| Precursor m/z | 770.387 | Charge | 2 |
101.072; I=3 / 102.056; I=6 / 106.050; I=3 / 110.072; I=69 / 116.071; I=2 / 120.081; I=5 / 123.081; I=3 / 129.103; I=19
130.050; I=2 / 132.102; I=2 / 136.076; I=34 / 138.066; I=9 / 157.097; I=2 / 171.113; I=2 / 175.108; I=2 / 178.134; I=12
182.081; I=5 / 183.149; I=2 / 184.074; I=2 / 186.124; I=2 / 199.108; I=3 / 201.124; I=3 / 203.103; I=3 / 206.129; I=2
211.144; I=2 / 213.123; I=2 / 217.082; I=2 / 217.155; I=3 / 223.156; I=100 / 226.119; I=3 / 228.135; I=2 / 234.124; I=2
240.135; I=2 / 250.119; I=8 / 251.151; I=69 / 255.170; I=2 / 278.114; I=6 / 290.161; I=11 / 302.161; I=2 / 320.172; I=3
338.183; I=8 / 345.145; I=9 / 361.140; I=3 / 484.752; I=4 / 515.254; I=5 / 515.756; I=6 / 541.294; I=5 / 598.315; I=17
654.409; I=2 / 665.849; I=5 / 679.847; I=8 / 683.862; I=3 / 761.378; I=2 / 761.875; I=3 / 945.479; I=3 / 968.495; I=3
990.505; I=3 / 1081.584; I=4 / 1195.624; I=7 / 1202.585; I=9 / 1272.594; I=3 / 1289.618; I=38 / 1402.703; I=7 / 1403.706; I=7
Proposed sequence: HISPDRVYINYY
Confidence in the match: very strong, 99%
Modifications: none
Monoisotopic mass: 1538.7518 Da
Share of listed intensity explained: 75%
Bonds covered: 8 of 11
Protein: Macrophage migration inhibitory factor (Mif, P34884)
Species: Mus musculus
Observed mass: 1538.759 Da
Peak identities:
101.072; I=3 ? / 102.056; I=6 ? / 106.050; I=3 ? / 110.072; I=69 imm(H) / 116.071; I=2 ? / 120.081; I=5 ? / 123.081; I=3 ? / 129.103; I=19 ?
130.050; I=2 ? / 132.102; I=2 ? / 136.076; I=34 imm(Y) / 138.066; I=9 ? / 157.097; I=2 ? / 171.113; I=2 ? / 175.108; I=2 ? / 178.134; I=12 ?
182.081; I=5 y1 / 183.149; I=2 ? / 184.074; I=2 ? / 186.124; I=2 ? / 199.108; I=3 ? / 201.124; I=3 int. IS / 203.103; I=3 ? / 206.129; I=2 ?
211.144; I=2 ? / 213.123; I=2 ? / 217.082; I=2 ? / 217.155; I=3 ? / 223.156; I=100 a2 / 226.119; I=3 ? / 228.135; I=2 int. IN / 234.124; I=2 ?
240.135; I=2 ? / 250.119; I=8 int. NY-CO / 251.151; I=69 b2 / 255.170; I=2 ? / 278.114; I=6 int. NY / 290.161; I=11 ? / 302.161; I=2 ? / 320.172; I=3 b3-H2O
338.183; I=8 b3 / 345.145; I=9 y2 / 361.140; I=3 ? / 484.752; I=4 b8^2 / 515.254; I=5 ? / 515.756; I=6 ? / 541.294; I=5 b9^2 / 598.315; I=17 b10^2
654.409; I=2 ? / 665.849; I=5 ? / 679.847; I=8 b11^2 / 683.862; I=3 ? / 761.378; I=2 parent-H2O^2 / 761.875; I=3 parent-NH3^2 / 945.479; I=3 ? / 968.495; I=3 b8
990.505; I=3 y7 / 1081.584; I=4 b9 / 1195.624; I=7 b10 / 1202.585; I=9 y9 / 1272.594; I=3 y10-NH3 / 1289.618; I=38 y10 / 1402.703; I=7 y11 / 1403.706; I=7 y11+i

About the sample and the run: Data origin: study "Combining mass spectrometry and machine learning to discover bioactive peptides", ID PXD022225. Material from Mus musculus was analysed. Which protease was used? None; the peptides were measured undigested. Fragmentation method: HCD.